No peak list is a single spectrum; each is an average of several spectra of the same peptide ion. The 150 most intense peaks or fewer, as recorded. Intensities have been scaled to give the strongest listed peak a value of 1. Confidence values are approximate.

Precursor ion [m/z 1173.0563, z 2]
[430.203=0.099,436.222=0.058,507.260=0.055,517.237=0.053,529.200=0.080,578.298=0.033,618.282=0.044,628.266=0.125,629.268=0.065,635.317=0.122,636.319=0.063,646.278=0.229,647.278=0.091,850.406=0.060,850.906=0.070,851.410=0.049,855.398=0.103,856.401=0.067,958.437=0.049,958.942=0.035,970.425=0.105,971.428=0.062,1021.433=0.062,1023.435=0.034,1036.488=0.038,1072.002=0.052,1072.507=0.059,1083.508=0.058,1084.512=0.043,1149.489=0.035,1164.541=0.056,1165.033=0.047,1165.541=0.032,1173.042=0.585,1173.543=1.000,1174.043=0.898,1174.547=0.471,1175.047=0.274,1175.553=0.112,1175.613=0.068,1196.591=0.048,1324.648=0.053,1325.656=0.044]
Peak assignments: 430.203 [b5] | 436.222 [y4] | 507.260 [y5] | 517.237 [b6] | 578.298 [y6] | 618.282 [a7] | 628.266 [b7-H2O] | 629.268 [b7-H2O isotope] | 635.317 [y7] | 636.319 [y7 isotope] | 646.278 [b7] | 647.278 [b7 isotope] | 850.406 [y17++] | 850.906 [y17++ isotope] | 851.410 [y17++ 2nd isotope] | 855.398 [y9] | 856.401 [y9 isotope] | 958.437 [y19++] | 958.942 [y19++ isotope] | 970.425 [y10] | 971.428 [y10 isotope] | 1021.433 [b10] | 1036.488 [y21++] | 1072.002 [y22++] | 1072.507 [y22++ isotope] | 1083.508 [y11] | 1084.512 [y11 isotope] | 1149.489 [b12] | 1173.042 [p++] | 1173.543 [p++ isotope] | 1174.043 [p++ 2nd isotope] | 1174.547 [p++ 3rd isotope] | 1196.591 [y12] | 1324.648 [y14] | 1325.656 [y14 isotope]
Call: AMAGVSEPFMGALLDGYGAAGGFR
Conf.: almost certain
Modifications: none
Theoretical neutral mass: 2344.0980 Da
Bond coverage: 14 of 23
Residues whose order the peaks leave open: A1-M2, G4-V5, P8-M10, G11-A12, G16-Y17, G21-R24

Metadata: Taxonomy: Zea mays. Method used for fragmentation: CID.